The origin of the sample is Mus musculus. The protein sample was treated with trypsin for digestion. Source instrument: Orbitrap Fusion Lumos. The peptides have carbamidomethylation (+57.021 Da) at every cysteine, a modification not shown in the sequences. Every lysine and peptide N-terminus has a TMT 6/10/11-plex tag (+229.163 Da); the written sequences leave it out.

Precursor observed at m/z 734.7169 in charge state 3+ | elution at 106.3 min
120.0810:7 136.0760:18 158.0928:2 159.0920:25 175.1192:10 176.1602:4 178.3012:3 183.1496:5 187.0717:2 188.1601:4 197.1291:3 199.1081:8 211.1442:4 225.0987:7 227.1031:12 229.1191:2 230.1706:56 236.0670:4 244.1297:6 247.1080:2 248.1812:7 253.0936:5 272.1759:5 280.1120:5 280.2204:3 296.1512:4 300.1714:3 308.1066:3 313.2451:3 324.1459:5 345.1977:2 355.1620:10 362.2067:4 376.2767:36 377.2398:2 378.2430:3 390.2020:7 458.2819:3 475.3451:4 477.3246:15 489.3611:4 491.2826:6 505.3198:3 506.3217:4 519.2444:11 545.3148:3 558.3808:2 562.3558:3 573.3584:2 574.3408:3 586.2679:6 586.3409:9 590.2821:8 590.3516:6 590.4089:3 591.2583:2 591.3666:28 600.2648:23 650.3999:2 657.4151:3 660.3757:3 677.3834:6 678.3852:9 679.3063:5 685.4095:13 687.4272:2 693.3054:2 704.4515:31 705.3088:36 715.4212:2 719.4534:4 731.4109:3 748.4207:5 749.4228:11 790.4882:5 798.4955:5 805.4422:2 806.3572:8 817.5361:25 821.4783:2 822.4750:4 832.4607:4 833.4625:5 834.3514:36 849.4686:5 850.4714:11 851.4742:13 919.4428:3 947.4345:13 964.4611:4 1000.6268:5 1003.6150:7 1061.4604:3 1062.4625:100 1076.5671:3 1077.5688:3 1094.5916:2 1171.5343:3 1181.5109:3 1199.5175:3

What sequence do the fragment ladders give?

At charge 3+, a precursor m/z of 734.7169 gives a neutral mass of 2201.129 Da.

The y ions, taken from the C-terminus, build up from water plus a proton (19.018):
y1 376.2767: +357.2589 = K(+229.16)
y2 477.3246: +101.0479 = T
y3 591.3666: +114.0420 = N
y4 704.4515: +113.0849 = L/I
y5 817.5361: +113.0846 = L/I
y6 1003.6150: +186.0789 = W
Delta (MH+ - last y): 1198.52 = a stretch that the mass alone does not identify

b-ion series, N-terminus onward, starting at 1.007 (a proton):
b1 390.2020: +389.1947 = C(+57.02) with the terminal +229.16
b2 519.2444: +129.0424 = E
b3 590.2821: +71.0377 = A
b4 705.3088: +115.0267 = D
b5 834.3514: +129.0426 = E
b6 947.4345: +113.0831 = L/I
b7 1062.4625: +115.0280 = D
b8 1199.5175: +137.0550 = H

Record: peptide CEADELDHWLLNTK, matched; mass 2201.119 Da, calculated. Note that the steps do not separate L from I.

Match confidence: almost certain
Peak labels: imm(W) = 159.0920, internal AD = 187.0717, internal DH-CO = 225.0987, internal LD = 229.1191, intact tag = 230.1706, internal DH = 253.0936, internal WL-CO = 272.1759, internal HW-CO = 296.1512, internal WL = 300.1714, internal HW = 324.1459, a1 = 362.2067, y1 = 376.2767, b1 = 390.2020, y2 = 477.3246, b2 = 519.2444, y3-H2O = 573.3584, y3-NH3 = 574.3408, b3 = 590.2821, b8-H2O++ = 591.2583, y3 = 591.3666, b8++ = 600.2648, y4-NH3 = 687.4272, b9++ = 693.3054, y4 = 704.4515, b4 = 705.3088, y10++ = 749.4228, a5 = 806.3572, y5 = 817.5361, b5 = 834.3514, a6 = 919.4428, b6 = 947.4345, y6 = 1003.6150, b7 = 1062.4625, a8 = 1171.5343, b8-H2O = 1181.5109, b8 = 1199.5175